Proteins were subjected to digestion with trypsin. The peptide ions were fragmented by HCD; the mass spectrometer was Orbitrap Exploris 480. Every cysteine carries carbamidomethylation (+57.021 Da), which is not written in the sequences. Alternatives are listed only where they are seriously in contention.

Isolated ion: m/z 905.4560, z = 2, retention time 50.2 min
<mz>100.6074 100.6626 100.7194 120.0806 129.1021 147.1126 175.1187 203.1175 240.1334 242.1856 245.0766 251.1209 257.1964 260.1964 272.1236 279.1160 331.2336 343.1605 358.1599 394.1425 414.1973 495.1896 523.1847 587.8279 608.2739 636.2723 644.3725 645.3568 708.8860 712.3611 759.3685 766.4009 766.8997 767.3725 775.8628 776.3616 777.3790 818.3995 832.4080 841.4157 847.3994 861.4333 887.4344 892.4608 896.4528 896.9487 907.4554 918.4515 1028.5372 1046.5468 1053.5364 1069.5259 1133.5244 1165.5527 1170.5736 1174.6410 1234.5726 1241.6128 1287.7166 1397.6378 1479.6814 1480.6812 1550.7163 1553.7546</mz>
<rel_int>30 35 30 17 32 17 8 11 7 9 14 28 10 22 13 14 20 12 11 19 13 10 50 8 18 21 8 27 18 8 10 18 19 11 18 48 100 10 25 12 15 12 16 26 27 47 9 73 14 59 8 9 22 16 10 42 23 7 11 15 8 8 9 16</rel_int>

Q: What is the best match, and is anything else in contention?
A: FMDEIKKGTDANEALK
Confidence: confident, 99%

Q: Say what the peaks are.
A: 147.11 = y1, 260.20 = y2, 331.23 = y3, 645.36 = y6, 861.43 = y8, 918.45 = y9, 1046.55 = y10, 1174.64 = y11, 587.83 = y11(2+), 1287.72 = y12, 644.37 = y12(2+), 708.89 = y13(2+), 766.40 = y14(2+), 279.12 = b2, 394.14 = b3, 523.18 = b4, 636.27 = b5, 892.46 = b7, 1165.55 = b10, 1479.68 = b13, 1550.72 = b14, 775.86 = b14(2+), 832.41 = b15(2+), 129.10 = y1-18, 242.19 = y2-18, 1028.54 = y10-18, 251.12 = a2, 495.19 = a4, 608.27 = a5, 896.45 = prec-18(2+), 896.95 = prec-17(2+), 245.08 = int DE, 257.20 = int KK, 358.16 = int DEI, 120.08 = F immonium, 766.90 = y14(2+) 13C, 1480.68 = b13 13C